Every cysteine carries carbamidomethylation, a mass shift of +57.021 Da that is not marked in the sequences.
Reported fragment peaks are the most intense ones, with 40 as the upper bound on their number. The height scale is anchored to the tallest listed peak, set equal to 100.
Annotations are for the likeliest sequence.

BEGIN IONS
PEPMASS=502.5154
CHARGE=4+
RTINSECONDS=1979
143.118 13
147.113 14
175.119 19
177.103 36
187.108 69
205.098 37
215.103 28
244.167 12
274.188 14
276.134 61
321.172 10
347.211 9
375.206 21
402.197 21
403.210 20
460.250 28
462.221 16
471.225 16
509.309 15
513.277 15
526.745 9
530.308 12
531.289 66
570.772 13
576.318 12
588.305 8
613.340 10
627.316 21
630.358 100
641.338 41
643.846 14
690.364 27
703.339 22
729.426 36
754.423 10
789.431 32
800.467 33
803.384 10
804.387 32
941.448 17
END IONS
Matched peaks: 175.119 [y1], 321.172 [b5²⁺], 462.221 [y8-H2O²⁺], 471.225 [y8²⁺], 513.277 [b4], 526.745 [y9-NH3²⁺], 570.772 [y10²⁺], 613.340 [a5], 627.316 [y11²⁺], 641.338 [b5], 643.846 [b11-H2O²⁺], 703.339 [y6], 754.423 [b6], 804.387 [y7], 941.448 [y8]
First choice: ERLNQLLAQHTGQDVER
Estimated confidence: 98%
Modified residues: none; Matched intensity: 27%; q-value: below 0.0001; Neutral mass: 2006.032 Da; Residues the ladder does not order: E1-N4, A8-Q9, G12-E16
Likely interfering peptide: GFAVVAGEVR [z=2] - 205.098 [b2], 274.188 [y2], 276.134 [b3], 375.206 [b4], 460.250 [y4], 531.289 [y5], 630.358 [y6], 729.426 [y7], 800.467 [y8]

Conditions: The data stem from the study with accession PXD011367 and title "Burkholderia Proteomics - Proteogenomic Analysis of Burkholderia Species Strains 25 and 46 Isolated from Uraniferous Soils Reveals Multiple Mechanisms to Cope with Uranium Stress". Source species: Burkholderia sp. H5.7(2011). The sample: strain: SRS-46; genome: SAMN08567954; material: cells; treatment: uranyl nitrate; dose: 1000 µM uranium; time: 1 day; medium: 4 M medium with 0.04% yeast extract. The enzyme used for digestion was trypsin. Instrument = Q Exactive.